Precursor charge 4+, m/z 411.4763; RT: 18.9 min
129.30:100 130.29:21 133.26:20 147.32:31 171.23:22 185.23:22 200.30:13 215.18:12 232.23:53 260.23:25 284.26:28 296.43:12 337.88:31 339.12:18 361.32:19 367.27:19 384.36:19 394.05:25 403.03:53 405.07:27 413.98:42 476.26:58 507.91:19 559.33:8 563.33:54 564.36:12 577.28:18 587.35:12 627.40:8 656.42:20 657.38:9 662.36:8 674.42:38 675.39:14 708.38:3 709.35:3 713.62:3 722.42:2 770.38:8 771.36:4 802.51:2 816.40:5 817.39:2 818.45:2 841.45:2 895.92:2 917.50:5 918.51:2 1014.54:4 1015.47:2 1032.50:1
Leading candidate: KAP[Oxidation]AVKPTC[Carbamidomethyl]PTDTLK
Estimated confidence: 70%
Fragment assignments: 129.30 is y1-H2O, 147.32 is y1, 200.30 is b2, 260.23 is y2, 337.88 is y6(2+), 361.32 is y3, 367.27 is b4-NH3, 384.36 is b4, 476.26 is y4, 507.91 is y9-H2O(2+), 559.33 is y5-H2O, 577.28 is y5, 656.42 is y6-H2O, 657.38 is y6-H2O 13C, 674.42 is y6, 675.39 is y6 13C, 708.38 is b7, 713.62 is y13-H2O(2+), 722.42 is y13(2+), 816.40 is y7-H2O, 917.50 is y8-H2O, 1014.54 is y9-H2O, 1015.47 is y9-H2O 13C, 1032.50 is y9

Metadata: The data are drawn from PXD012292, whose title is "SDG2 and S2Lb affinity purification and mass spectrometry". Biological source: Arabidopsis thaliana. Conditions of this sample: material: seedlings; time: 10 days old. Enzymatic digestion was performed using trypsin. Measured on Orbitrap Fusion. Expect fragment mass errors of up to 0.5 m/z.